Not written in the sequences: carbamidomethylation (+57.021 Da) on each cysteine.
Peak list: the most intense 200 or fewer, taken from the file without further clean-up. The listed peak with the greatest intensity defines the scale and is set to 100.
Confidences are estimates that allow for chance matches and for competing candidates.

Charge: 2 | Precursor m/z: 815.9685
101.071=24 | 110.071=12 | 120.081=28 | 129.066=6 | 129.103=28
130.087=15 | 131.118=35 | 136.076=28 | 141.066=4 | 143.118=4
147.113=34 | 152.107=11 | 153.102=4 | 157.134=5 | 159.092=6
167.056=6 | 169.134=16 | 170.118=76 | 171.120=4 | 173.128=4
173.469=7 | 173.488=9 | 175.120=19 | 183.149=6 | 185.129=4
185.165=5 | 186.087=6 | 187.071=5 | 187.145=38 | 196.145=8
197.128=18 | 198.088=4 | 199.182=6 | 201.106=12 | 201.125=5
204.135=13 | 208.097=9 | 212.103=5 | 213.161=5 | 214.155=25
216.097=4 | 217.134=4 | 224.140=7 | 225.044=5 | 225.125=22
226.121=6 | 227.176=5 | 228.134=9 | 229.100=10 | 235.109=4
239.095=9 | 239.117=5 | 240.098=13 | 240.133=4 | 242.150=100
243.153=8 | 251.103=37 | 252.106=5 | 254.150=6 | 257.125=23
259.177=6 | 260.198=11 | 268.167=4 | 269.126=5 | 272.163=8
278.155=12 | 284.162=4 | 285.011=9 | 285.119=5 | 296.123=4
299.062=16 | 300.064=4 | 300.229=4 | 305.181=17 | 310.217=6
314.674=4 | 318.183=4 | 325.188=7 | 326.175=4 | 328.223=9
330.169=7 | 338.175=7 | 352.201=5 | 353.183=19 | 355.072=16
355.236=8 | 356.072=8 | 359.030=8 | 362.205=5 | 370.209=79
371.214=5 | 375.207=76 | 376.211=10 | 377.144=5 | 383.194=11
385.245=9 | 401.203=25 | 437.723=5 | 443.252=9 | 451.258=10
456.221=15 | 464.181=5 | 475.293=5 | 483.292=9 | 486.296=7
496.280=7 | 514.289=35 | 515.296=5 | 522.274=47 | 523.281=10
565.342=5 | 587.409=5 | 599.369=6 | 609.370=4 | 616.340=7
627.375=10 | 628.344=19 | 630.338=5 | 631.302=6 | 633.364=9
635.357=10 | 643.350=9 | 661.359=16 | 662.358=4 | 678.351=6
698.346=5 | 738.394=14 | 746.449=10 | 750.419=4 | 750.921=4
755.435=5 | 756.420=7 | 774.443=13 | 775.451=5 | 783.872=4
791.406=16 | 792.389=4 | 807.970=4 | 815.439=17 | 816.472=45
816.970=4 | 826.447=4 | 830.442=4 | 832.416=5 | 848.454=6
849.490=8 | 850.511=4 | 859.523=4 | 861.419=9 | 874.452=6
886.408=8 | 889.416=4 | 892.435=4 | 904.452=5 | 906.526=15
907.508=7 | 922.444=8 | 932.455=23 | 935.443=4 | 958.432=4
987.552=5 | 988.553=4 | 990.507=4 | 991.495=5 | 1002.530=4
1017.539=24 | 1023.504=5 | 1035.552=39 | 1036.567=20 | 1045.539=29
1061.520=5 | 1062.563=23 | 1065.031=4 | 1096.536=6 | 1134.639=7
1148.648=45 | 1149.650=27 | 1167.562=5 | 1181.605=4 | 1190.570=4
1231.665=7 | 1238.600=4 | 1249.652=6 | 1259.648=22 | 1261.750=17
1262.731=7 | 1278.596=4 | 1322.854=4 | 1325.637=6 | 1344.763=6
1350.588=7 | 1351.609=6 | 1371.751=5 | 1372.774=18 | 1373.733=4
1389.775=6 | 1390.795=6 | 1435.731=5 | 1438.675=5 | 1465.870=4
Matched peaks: {"101.071": "imm Q", "120.081": "imm F", "129.103": "y1-H2O", "130.087": "y1-NH3", "147.113": "y1", "214.155": "a2", "224.140": "b2-H2O", "225.125": "b2-NH3", "242.150": "b2", "243.153": "b2 13C", "278.155": "y2", "352.201": "b3-H2O", "353.183": "b3-NH3", "355.236": "int(QII)", "370.209": "b3", "371.214": "b3 13C", "375.207": "y3", "376.211": "y3 13C", "383.194": "int(EGK(+86.04)-H2O)", "385.245": "int(GK(+86.04)L)", "401.203": "int(EGK(+86.04))", "475.293": "int(K(+86.04)LF)", "483.292": "b4", "514.289": "int(IEGK(+86.04))", "515.296": "int(IEGK(+86.04)) 13C", "522.274": "y4", "523.281": "y4 13C", "635.357": "y5", "750.419": "y12-H2O²⁺", "750.921": "y12-H2O²⁺ 13C", "849.490": "y6", "906.526": "y7", "1017.539": "y8-H2O", "1035.552": "y8", "1148.648": "y9", "1149.650": "y9 13C", "1371.751": "y11-H2O", "1372.774": "y11-NH3", "1389.775": "y11"}
Best hit: IQQIIEGK(+86.04)LFPMK
Match confidence: probable
Competing matches: n/a
PTMs: hydroxyisobutyrylation on K8; Theoretical neutral mass: 1629.9164 Da; Share of listed intensity explained: 38%; Bond coverage: 11 of 12

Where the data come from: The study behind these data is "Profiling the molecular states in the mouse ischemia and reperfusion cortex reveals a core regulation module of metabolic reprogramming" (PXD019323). Taxonomy: Mus musculus. Protein digestion was performed with trypsin. Recorded with HCD fragmentation (instrument: Q Exactive Plus).